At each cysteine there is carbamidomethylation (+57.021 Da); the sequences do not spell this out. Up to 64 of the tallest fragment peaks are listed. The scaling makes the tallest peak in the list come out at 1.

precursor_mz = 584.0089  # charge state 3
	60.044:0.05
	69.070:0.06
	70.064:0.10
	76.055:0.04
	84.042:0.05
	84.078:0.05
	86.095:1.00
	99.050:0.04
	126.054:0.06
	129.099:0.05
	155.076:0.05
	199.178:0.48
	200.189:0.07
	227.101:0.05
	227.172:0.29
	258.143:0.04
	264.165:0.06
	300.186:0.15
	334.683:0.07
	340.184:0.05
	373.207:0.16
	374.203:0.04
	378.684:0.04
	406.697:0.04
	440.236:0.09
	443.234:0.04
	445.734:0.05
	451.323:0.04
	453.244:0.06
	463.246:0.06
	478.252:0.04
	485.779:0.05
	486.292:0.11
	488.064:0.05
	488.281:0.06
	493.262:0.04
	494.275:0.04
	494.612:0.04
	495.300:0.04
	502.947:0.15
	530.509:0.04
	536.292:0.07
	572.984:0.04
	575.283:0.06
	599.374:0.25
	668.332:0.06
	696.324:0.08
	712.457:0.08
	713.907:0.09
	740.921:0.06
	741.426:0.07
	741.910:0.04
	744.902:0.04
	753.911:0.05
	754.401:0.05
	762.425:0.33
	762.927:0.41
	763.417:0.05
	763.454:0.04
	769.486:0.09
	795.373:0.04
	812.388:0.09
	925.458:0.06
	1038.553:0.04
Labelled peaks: y3 (373.207), y4 (486.292), y5 (599.374), y6 (712.457), y7 (769.486), y9^2 (485.779), y13^2 (713.907), y14^2 (762.425), b2 (227.172), b10 (1038.553), y2-H2O (258.143), y14-NH3^2 (753.911), a2 (199.178), internal PE (227.101), internal LPE (340.184), internal PPSK(carb) (453.244), internal PPSK(carb)TN (668.332), S immonium (60.044), P immonium (70.064), L/I immonium (86.095), y14^2 isotope (762.927)
Ranked matches: {"ILPPSK(carb)TNSGIILPEK": 0.75, "none of these": 0.25}
Precursor neutral mass: 1749.005 Da

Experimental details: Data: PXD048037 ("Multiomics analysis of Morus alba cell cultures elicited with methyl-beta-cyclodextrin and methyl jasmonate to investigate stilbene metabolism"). The biological source of the sample is Morus alba. Sample conditions: material: suspension culture cells; extract: total protein, phenol extraction, tryptic digest. Cleavage enzyme: trypsin. Acquisition: CID on 6550 iFunnel Q-TOF LC/MS.